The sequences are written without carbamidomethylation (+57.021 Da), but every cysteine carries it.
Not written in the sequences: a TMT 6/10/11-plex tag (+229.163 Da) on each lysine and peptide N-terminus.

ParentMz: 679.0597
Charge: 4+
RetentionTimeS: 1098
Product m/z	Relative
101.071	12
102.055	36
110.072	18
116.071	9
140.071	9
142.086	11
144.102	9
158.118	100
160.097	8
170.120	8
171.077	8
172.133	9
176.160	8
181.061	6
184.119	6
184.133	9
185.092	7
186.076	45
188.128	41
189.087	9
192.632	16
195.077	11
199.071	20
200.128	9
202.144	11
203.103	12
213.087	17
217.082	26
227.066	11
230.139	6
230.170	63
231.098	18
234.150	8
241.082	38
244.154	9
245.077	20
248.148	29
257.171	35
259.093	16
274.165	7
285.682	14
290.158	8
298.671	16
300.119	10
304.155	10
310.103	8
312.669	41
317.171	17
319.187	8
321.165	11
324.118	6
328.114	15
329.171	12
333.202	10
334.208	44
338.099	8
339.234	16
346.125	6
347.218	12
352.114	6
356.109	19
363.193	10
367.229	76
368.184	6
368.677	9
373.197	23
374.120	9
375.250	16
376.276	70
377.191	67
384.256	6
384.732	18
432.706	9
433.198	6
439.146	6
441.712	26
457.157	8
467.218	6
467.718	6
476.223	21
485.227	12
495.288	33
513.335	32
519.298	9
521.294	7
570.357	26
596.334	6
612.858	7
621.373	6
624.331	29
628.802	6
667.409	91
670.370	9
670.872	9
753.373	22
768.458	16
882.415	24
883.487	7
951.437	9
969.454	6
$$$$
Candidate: HQEEESETEEDEEDTPGHK
Est. probability: 0.99
Elemental formula: C105[13C]8H171N27[15N]2O48; Theoretical neutral mass: 2712.2040 Da; Precursor mass error: +2.1 ppm; From protein: Filaggrin-2 (FLG2, Q5D862); Residues: 108-126; Species: Homo sapiens; Precursor neutral mass: 2712.210 Da
What each peak is:
376.276: y1
513.335: y2
257.171: y2 2+
570.357: y3
285.682: y3 2+
667.409: y4
334.208: y4 2+
768.458: y5
384.732: y5 2+
883.487: y6
628.802: y9 2+
367.229: b1
184.119: b1 2+
495.288: b2
248.148: b2 2+
624.331: b3
312.669: b3 2+
753.373: b4
377.191: b4 2+
882.415: b5
441.712: b5 2+
969.454: b6
485.227: b6 2+
304.155: b3-NH3 2+
368.184: b4-H2O 2+
368.677: b4-NH3 2+
432.706: b5-H2O 2+
433.198: b5-NH3 2+
951.437: b6-H2O
476.223: b6-H2O 2+
339.234: a1
596.334: a3
189.087: internal-ES-CO
199.071: internal-ES-H2O
203.103: internal-ET-CO
213.087: internal-ET-H2O
217.082: internal-ES
227.066: internal-ED-H2O
231.098: internal-ET
241.082: internal-EE-H2O
245.077: internal-ED
259.093: internal-EE
328.114: internal-EES-H2O
346.125: internal-EES
356.109: internal-EED-H2O
374.120: internal-EED
101.071: imm(Q)
102.055: imm(E)
110.072: imm(H)
230.170: intact tag

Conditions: The sample comes from Mus musculus. The sample: strain: C57BL/6 background; material: tibialis anterior muscle; health: mixed: healthy and Duchenne muscular dystrophy models; time: 16 weeks of age; multiplexed genotypes: wild type, mdx, mdx52 (3 mice each); fraction: IEF fraction 25. Protease used: trypsin. Instrument and fragmentation method: Q Exactive, HCD.